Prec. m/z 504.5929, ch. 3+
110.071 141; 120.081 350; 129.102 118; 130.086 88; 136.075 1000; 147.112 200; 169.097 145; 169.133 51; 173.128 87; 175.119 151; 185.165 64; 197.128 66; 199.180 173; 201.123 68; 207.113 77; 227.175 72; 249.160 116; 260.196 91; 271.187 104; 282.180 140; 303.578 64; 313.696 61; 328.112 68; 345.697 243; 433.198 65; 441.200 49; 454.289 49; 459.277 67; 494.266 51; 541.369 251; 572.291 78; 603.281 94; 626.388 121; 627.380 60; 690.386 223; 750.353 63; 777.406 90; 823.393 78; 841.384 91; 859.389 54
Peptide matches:
1. LLEDTYSPVM(ox)VTK - confident, 99%
Precursor error: -1.3 ppm
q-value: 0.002
Protein's organism: Bos taurus
Neutral mass: 1510.757 Da
Annotated peaks: immonium Y at 136.075; y6^2+ at 345.697; y6 at 690.386; y1 at 147.112; a2 at 199.180; y6-CH4SO at 626.388; y1-H2O at 129.102; y7 at 777.406; y1-NH3 at 130.086; VT-CO internal at 173.128; b5 at 572.291; b2 at 227.175; VT internal at 201.123; PV internal at 197.128; y6-CH4SO^2+ at 313.696; y4 at 494.266; PV-CO internal at 169.133

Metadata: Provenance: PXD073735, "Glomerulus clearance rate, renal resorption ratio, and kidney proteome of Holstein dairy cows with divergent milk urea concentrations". This one is from Bos taurus. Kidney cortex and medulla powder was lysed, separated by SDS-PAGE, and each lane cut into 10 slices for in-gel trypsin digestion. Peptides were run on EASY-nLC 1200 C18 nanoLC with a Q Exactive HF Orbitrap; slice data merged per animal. Experimental condition: strain: German Holstein; material: kidney cortex and medulla; medium: total mixed ration, 15% crude protein. Protease for the digest: trypsin. Instrument: Q Exactive HF.